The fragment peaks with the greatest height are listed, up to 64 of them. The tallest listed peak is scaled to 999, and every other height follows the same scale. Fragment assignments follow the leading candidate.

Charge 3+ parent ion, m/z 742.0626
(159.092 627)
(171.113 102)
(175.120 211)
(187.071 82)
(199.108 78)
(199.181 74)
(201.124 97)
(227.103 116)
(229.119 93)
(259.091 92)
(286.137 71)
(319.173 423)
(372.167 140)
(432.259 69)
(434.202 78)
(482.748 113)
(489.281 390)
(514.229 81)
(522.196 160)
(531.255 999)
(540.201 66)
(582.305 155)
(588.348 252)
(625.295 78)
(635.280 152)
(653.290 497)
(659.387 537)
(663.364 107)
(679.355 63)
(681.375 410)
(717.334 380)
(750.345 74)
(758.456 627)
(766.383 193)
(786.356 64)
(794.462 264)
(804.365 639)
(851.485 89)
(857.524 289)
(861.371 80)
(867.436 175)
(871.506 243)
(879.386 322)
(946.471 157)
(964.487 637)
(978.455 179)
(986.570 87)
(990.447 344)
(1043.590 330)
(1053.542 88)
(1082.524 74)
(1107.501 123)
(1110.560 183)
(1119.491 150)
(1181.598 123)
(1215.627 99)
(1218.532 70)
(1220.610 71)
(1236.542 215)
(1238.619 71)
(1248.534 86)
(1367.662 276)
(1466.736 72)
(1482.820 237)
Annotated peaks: 175.120: y1 +R; 432.259: y4 +TGV; 489.281: y5 +G; 588.348: y6 +V; 659.387: y7 +A; 758.456: y8 +V; 857.524: y9 +V; 986.570: y10 +E; 1043.590: y11 +G; 372.167: b3 +HSF; 582.305: b5 +PL; 681.375: b6 +V; 794.462: b7 +L; 851.485: b8 +G; 1053.542: b10 +SD; 1110.560: b11 +G; 1181.598: b12 +A; 1238.619: b13 +G; 1367.662: b14 +E; 1466.736: b15 +V; 663.364: b6-H2O; 1220.610: b13-H2O
Peptide call: HSFPLVLGSDGAGEVVAVGTGVR
Posterior probability: 99%
Runners-up: none
Molecular formula: C98H158N28O31
Theoretical neutral mass: 2223.1648 Da
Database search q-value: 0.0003
Precursor neutral mass: 2223.166 Da

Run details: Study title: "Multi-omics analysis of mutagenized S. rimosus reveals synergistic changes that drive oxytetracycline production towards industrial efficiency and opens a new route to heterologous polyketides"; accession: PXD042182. The sample originates from Streptomyces rimosus subsp. rimosus. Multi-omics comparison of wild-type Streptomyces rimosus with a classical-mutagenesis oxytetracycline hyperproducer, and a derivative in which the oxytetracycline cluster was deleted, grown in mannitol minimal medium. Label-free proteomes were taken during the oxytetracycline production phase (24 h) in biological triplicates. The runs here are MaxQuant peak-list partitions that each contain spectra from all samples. Digestion protease: trypsin. Instrument used: Q Exactive HF. Fragment peaks have been charge-reduced to 1+ wherever their charge could be determined.